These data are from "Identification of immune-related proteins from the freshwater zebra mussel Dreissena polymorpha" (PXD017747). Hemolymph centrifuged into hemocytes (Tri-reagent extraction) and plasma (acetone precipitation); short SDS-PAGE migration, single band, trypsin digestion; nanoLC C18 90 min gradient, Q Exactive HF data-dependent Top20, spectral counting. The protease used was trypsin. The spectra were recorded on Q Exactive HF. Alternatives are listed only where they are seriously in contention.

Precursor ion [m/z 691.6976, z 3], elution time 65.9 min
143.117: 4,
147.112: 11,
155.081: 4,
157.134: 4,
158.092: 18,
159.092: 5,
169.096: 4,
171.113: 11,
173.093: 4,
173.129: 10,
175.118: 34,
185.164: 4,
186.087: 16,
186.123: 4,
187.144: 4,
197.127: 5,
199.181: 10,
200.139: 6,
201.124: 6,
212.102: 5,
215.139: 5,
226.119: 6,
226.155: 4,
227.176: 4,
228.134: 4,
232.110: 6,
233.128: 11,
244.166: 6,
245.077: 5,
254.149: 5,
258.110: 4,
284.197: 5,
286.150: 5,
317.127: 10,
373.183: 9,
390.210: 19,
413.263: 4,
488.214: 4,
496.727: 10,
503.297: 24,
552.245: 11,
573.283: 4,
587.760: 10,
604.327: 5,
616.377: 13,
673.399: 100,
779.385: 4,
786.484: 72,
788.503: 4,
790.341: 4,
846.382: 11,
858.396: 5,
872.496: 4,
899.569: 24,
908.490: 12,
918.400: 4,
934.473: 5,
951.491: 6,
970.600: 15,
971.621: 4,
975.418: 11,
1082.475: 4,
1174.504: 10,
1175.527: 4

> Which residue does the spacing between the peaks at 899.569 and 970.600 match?
That is a gap of 71.031, so it matches alanine (A) (residue mass 71.037).

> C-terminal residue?
Arginine, R.

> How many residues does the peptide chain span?
Residues: 20.

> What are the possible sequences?
  NAMKGAGTDEQAIIGIISQR | 99%

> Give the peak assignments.
internal IG-28 (143.117), a2 (158.092), internal IG (171.113), internal IS-28 (173.129), y1 (175.118), b2 (186.087), internal KG (186.123), internal II-28 (199.181), internal IS (201.124), internal II (227.176), internal DE (245.077), internal EQ (258.110), internal IIG (284.197), y2-17 (286.150), b3 (317.127), y3-17 (373.183), y3 (390.210), b10(2+) (488.214), y4 (503.297), b11(2+) (552.245), b6 (573.283), b12(2+) (587.760), y5 (616.377), y6 (673.399), y7 (786.484), b9 (846.382), y8 (899.569), y9 (970.600), b10 (975.418), b12 (1174.504)

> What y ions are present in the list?
y1, y3, y4, y5, y6, y7, y8 and y9.